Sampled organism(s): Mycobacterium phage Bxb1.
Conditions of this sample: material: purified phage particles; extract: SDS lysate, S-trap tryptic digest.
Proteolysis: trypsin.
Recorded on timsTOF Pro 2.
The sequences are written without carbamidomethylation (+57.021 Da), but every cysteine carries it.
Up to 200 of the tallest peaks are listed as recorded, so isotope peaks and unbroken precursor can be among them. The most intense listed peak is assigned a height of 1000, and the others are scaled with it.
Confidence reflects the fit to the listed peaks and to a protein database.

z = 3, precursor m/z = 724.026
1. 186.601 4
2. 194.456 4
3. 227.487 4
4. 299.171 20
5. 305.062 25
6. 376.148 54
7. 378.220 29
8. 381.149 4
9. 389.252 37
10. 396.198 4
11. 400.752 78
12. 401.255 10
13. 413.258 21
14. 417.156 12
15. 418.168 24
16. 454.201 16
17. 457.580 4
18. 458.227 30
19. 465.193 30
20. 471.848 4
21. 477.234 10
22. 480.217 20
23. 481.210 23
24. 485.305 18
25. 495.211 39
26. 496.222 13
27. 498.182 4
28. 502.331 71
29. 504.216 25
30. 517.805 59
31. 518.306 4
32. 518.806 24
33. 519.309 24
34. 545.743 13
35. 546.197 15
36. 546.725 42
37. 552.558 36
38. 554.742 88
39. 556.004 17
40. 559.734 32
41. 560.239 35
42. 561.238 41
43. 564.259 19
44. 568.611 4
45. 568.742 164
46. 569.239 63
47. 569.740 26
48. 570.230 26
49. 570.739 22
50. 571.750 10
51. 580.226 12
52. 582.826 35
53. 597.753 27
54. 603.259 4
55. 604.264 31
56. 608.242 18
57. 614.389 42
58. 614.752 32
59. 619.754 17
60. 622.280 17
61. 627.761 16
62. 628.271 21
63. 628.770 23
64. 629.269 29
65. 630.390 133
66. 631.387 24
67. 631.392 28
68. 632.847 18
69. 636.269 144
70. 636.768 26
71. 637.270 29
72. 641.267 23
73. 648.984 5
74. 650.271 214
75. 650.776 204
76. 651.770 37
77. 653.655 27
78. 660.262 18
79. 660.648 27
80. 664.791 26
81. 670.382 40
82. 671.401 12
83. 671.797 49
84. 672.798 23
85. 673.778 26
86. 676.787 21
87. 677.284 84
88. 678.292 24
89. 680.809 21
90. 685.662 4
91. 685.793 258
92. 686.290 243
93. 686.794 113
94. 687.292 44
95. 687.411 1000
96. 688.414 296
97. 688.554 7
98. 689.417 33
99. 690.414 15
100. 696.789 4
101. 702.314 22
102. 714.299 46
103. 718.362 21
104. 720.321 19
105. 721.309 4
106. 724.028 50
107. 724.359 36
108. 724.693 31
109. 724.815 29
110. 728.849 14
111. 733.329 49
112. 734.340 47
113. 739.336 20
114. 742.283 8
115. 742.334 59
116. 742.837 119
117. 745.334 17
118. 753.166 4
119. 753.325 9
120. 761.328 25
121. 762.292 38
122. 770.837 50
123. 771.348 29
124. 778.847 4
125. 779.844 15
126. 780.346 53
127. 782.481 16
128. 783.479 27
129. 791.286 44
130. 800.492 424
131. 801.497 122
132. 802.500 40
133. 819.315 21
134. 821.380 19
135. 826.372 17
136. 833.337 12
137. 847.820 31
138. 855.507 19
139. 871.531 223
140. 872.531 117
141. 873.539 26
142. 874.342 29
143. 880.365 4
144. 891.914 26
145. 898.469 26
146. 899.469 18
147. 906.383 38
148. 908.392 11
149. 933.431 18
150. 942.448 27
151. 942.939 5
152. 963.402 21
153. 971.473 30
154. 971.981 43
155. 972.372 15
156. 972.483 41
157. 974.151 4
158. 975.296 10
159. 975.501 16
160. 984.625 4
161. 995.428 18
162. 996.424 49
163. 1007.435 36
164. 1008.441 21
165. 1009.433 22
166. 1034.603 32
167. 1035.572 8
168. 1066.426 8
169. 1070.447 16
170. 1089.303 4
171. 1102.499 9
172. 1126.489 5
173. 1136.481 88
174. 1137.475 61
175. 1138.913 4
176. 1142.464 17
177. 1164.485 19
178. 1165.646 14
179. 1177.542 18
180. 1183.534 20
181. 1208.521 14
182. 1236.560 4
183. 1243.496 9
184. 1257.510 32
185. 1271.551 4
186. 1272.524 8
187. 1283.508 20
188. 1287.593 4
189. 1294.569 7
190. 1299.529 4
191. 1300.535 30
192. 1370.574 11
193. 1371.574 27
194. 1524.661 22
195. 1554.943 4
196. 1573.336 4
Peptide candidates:
#1 VEM(ox)SKEDATEYALGQLTLR - 99%
PTMs: oxidation on M3
Chemical formula: C92H152N24O34S
Intensity explained: 66%
Backbone bonds with an ion: 12 of 18
Source protein: Capsid maturation protease (12, Q9B0A9)
Protein positions: 99-117
Peaks accounted for: y6 = 687.411; y7 = 800.492; y6 isotope = 688.414; b12++ = 685.793; b12++ isotope = 686.290; y8 = 871.531; b11++ = 650.271; b11++ isotope = 650.776; b10++ = 568.742; y5 = 630.390; y7 isotope = 801.497; y8 isotope = 872.531; b12++ 2nd isotope = 686.794; b10 = 1136.481; b12-NH3++ = 677.284; y7++ = 400.752; y4 = 502.331; b10++ isotope = 569.239; b10 isotope = 1137.475; y9++ = 517.805; b13++ = 742.334; b3 = 376.148; precursor+++ = 724.028; b14++ = 770.837; b13-H2O++ = 733.329; b12++ 3rd isotope = 687.292; y17++ isotope = 971.981; y17++ 2nd isotope = 972.483; y6-NH3 = 670.382; y7 2nd isotope = 802.500; b9-H2O++ = 495.211; b8 = 906.383; y3 = 389.252; precursor+++ isotope = 724.359; b9 = 1007.435; b10-NH3++ = 560.239; y6 2nd isotope = 689.417; y9 = 1034.603; b10-H2O++ = 559.734; precursor+++ 2nd isotope = 724.693; int(ATEY) = 465.193; y17++ = 971.473; b7-CH4SO = 771.348; y5 isotope = 631.392; y7-NH3 = 783.479; b10++ 2nd isotope = 569.740; y8 2nd isotope = 873.539; b9++ = 504.216; y5 isotope = 631.387; b11-H2O++ = 641.267; b6-H2O = 702.314; b9 isotope = 1008.441; b12-H2O++ = 676.787; precursor-NH3+++ = 718.362; int(LGQ) = 299.171; b6 = 720.321; y11++ = 632.847; b17-NH3++ = 933.431; y4-NH3 = 485.305; b15-NH3++ = 826.372; y7-H2O = 782.481; b12 = 1370.574; y7++ isotope = 401.255; int(EYAL) = 477.234; y9++ isotope = 518.306; b11 = 1299.529